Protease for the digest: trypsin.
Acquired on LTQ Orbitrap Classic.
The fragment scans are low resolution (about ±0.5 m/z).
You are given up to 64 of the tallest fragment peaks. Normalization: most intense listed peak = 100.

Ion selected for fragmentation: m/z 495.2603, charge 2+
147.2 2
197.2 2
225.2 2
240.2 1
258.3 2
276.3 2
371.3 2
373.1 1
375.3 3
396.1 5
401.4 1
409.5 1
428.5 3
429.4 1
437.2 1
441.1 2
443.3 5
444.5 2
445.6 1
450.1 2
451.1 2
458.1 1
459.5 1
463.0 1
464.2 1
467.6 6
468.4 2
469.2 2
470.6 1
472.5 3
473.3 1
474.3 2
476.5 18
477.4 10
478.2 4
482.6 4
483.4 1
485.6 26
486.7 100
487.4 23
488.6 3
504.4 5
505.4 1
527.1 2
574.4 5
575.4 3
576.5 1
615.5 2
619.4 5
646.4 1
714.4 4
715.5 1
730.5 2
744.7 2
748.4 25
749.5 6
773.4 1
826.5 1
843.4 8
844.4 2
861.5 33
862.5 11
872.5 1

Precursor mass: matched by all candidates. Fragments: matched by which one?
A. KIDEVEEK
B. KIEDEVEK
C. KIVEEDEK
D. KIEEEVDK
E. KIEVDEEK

Answer: B
Counting the matched b and y ions gives 8 for A, 12 for B, 7 for C, 6 for D and 9 for E.

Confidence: very strong, 99%
Matched peaks: 375.3 -> y3, 486.7 -> precursor-H2O^2, 504.4 -> y4, 505.4 -> y4+i, 619.4 -> y5, 714.4 -> b6, 715.5 -> b6+i, 730.5 -> y6-H2O, 748.4 -> y6, 749.5 -> y6+i, 843.4 -> b7, 861.5 -> y7, 862.5 -> y7+i